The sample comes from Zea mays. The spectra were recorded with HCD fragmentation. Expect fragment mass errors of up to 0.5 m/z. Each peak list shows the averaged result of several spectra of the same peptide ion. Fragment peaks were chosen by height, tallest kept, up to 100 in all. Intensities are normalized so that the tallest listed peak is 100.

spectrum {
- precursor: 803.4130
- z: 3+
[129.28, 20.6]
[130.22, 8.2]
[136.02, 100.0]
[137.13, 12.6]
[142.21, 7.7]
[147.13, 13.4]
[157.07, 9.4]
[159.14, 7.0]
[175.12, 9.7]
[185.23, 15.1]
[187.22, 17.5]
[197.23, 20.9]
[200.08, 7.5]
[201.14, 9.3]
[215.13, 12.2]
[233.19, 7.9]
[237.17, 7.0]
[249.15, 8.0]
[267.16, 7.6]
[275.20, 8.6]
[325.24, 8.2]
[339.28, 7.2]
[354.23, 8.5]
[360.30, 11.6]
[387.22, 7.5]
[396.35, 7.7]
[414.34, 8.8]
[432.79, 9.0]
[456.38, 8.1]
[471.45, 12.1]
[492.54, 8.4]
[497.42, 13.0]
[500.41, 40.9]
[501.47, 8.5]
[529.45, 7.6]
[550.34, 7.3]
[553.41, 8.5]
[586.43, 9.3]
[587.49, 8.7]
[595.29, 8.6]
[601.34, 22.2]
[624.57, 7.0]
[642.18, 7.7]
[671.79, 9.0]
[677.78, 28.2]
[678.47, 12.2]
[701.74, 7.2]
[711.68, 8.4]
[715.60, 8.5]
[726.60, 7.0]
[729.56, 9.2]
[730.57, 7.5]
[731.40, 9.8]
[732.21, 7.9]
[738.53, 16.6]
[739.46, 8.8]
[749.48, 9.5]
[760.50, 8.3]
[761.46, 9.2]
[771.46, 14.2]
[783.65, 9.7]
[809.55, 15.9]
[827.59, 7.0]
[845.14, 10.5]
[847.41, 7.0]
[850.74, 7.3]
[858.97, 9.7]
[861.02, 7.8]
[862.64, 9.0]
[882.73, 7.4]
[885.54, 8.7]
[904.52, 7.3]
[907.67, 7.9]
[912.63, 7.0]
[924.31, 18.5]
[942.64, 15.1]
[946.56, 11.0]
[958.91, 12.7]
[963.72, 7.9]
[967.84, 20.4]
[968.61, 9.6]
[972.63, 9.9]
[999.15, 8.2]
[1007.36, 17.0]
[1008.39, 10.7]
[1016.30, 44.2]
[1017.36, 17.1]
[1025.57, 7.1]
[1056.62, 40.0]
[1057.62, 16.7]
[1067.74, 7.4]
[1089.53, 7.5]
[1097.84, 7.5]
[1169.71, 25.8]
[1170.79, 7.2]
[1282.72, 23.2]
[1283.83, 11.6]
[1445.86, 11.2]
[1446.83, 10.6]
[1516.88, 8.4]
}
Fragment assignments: {"136.02": "imm. Y", "147.13": "y1+", "187.22": "a2+", "197.23": "b2-H2O+", "201.14": "y2-NH3+", "215.13": "b2+", "275.20": "y3+", "360.30": "b3-H2O+", "500.41": "y5+", "501.47": "y5+ isotope", "601.34": "y6+", "642.18": "y12++", "738.53": "y7+", "739.46": "y7+ isotope", "809.55": "y15++", "845.14": "y16++", "885.54": "y8+", "904.52": "b17++", "924.31": "y18++", "942.64": "y9+", "963.72": "b10+", "967.84": "y19++", "1016.30": "y20++", "1056.62": "y10+", "1057.62": "y10+ isotope", "1067.74": "b20++", "1097.84": "y21++", "1169.71": "y11+", "1170.79": "y11+ isotope", "1282.72": "y12+", "1283.83": "y12+ isotope", "1445.86": "y13+", "1446.83": "y13+ isotope", "1516.88": "y14+"}
Best candidate: LTYPSGTATAYLINGFHTPQGAK
Assignment confidence: confident, 99%
Modifications: none | Matched intensity: 49%